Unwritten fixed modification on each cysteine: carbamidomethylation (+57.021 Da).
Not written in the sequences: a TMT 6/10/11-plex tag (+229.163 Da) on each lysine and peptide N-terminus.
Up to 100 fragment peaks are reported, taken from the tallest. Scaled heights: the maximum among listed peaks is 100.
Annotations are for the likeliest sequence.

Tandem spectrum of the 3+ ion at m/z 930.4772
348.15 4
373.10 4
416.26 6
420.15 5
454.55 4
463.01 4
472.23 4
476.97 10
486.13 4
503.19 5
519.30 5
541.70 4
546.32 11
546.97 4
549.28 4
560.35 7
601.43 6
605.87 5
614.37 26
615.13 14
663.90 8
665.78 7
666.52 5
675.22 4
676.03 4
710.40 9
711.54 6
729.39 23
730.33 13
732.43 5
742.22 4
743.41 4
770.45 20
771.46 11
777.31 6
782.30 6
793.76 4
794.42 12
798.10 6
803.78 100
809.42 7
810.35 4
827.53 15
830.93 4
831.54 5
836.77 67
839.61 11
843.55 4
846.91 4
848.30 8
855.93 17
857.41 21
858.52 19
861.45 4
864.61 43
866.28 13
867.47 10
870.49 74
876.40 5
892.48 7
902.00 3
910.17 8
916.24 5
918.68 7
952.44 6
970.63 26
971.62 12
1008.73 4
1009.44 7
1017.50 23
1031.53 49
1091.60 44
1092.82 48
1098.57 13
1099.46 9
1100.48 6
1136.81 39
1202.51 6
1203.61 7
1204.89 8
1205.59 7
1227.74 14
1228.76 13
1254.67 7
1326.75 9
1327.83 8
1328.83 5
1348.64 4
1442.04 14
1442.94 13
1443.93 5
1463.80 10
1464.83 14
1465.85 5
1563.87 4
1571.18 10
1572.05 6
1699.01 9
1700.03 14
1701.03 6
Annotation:
416.26 → b1
503.19 → b2
519.30 → y4
546.32 → y9++
560.35 → b3
614.37 → y5-H2O or b9++
663.90 → b10++
729.39 → y6
730.33 → y6 13C
732.43 → y12++
770.45 → b5
771.46 → b5 13C
803.78 → b19+++
836.77 → b20+++
839.61 → b6-H2O
857.41 → b6
866.28 → y7
870.49 → b21+++
970.63 → b7
971.62 → b7 13C
1091.60 → y9
1098.57 → b8
1099.46 → b8 13C
1204.89 → b19++
1227.74 → b9
1228.76 → b9 13C
1326.75 → b10
1327.83 → b10 13C
1348.64 → y11
1463.80 → y12
1699.01 → b13
Best candidate: WSGPLSLQEVDEQPQHPLHVTY
Chance of being right: 99%
Mass error: +2.7 ppm
Share of listed intensity explained: 49%
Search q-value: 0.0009
Protein: Phosphatidylethanolamine-binding protein 1 (PEBP1, P30086)
Protein positions: 8-29
Protein's organism: Homo sapiens
Residues whose order the peaks leave open: P4-L5, E12-Q13, P14-Q15, P17-L18

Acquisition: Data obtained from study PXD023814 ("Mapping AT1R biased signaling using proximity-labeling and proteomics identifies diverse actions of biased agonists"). The sample is from Homo sapiens. The sample: material: cells (streptavidin-enriched proximity-labeled proteins); genotype: doxycycline-inducible AT1R-APEX overexpression; extract: biotin-streptavidin enrichment; method: TMT multiplexed labeling, Orbitrap. The peptides result from digestion with trypsin. Spectra were acquired by CID fragmentation. The fragment scans are low resolution (about ±0.5 m/z).